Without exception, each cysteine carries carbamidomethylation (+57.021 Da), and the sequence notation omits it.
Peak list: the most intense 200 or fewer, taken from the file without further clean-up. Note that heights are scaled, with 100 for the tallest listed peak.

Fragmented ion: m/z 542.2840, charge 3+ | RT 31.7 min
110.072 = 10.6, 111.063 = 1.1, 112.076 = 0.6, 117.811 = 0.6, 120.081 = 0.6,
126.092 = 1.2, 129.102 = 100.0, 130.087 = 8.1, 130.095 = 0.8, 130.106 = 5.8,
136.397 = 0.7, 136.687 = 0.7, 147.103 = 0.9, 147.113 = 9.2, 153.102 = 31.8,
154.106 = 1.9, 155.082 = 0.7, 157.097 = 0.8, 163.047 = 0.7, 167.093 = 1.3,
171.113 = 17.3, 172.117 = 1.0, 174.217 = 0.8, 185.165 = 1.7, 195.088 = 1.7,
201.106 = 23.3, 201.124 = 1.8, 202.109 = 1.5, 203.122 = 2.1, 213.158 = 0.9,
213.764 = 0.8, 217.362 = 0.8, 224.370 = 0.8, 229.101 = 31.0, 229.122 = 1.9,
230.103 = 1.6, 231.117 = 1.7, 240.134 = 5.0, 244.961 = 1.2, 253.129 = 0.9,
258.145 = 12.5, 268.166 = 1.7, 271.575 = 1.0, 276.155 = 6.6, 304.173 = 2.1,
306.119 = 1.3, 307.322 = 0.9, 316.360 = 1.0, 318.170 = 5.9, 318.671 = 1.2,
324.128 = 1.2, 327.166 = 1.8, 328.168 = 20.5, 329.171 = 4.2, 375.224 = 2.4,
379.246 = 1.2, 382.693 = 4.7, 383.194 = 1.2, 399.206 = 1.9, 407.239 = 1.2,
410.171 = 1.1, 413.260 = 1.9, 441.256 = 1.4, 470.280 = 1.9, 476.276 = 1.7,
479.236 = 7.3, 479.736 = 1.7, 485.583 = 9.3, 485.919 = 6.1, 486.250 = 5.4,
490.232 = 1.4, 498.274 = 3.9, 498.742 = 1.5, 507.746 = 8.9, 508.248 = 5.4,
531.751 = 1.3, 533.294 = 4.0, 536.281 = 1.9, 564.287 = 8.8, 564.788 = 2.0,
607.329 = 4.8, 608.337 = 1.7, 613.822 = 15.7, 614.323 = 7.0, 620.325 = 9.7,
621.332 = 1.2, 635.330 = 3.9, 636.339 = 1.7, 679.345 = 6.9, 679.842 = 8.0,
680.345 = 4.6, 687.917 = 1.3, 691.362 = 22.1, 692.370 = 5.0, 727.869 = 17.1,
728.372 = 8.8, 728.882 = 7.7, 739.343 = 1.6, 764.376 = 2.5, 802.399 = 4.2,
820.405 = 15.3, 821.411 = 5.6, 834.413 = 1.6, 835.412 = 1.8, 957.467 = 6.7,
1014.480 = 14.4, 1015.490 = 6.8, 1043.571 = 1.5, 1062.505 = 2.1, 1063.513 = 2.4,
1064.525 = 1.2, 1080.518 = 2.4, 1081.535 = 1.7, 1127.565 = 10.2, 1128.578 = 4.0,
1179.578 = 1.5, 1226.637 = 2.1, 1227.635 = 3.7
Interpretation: (+42.01)-KPMVLGHEASGTVEK
Reliability: 0.99
Other possibilities: none in contention
Modified residues: acetylation on the N-terminus
Monoisotopic mass: 1623.8290 Da
Precursor mass error: +0.7 ppm
Bond coverage: 14 of 14
Organism: Homo sapiens
Measured neutral mass: 1623.830 Da
Fragment matches: 147.11 -> y1, 276.16 -> y2, 375.22 -> y3, 476.28 -> y4, 533.29 -> y5, 620.33 -> y6, 691.36 -> y7, 820.41 -> y8, 957.47 -> y9, 479.24 -> y9^2, 1014.48 -> y10, 507.75 -> y10^2, 1127.57 -> y11, 564.29 -> y11^2, 1226.64 -> y12, 613.82 -> y12^2, 679.35 -> y13^2, 727.87 -> y14^2, 485.58 -> y14^3, 171.11 -> b1, 268.17 -> b2, 399.21 -> b3, 498.27 -> b4, 129.10 -> y1-H2O, 130.09 -> y1-NH3, 258.15 -> y2-H2O, 802.40 -> y8-H2O, 498.74 -> y10-H2O^2, 470.28 -> a4, 536.28 -> p-H2O^3, 167.09 -> internal-GH-CO, 185.17 -> internal-VL-CO, 195.09 -> internal-GH, 201.11 -> internal-PM-CO, 201.12 -> internal-TV, 203.12 -> internal-MV-CO, 213.16 -> internal-VL, 229.10 -> internal-PM, 231.12 -> internal-MV, 306.12 -> internal-GHE-H2O, 324.13 -> internal-GHE, 328.17 -> internal-PMV, 407.24 -> internal-VLGH, 441.26 -> internal-PMVL, 635.33 -> internal-PMVLGH, 110.07 -> imm. H, 130.11 -> y1-H2O iso1, 172.12 -> b1 iso1, 202.11 -> internal-PM-CO iso1, 230.10 -> internal-PM iso1, 329.17 -> internal-PMV iso1, 479.74 -> y9^2 iso1, 485.92 -> y14^3 iso1, 486.25 -> y14^3 iso2, 508.25 -> y10^2 iso1, 564.79 -> y11^2 iso1, 614.32 -> y12^2 iso1, 621.33 -> y6 iso1, 636.34 -> internal-PMVLGH iso1, 679.84 -> y13^2 iso1, 680.35 -> y13^2 iso2, 692.37 -> y7 iso1, 728.37 -> y14^2 iso1, 821.41 -> y8 iso1, 1015.49 -> y10 iso1, 1128.58 -> y11 iso1

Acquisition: Sampled organism(s): Homo sapiens. The digest was prepared with trypsin. Fragmentation was carried out by HCD.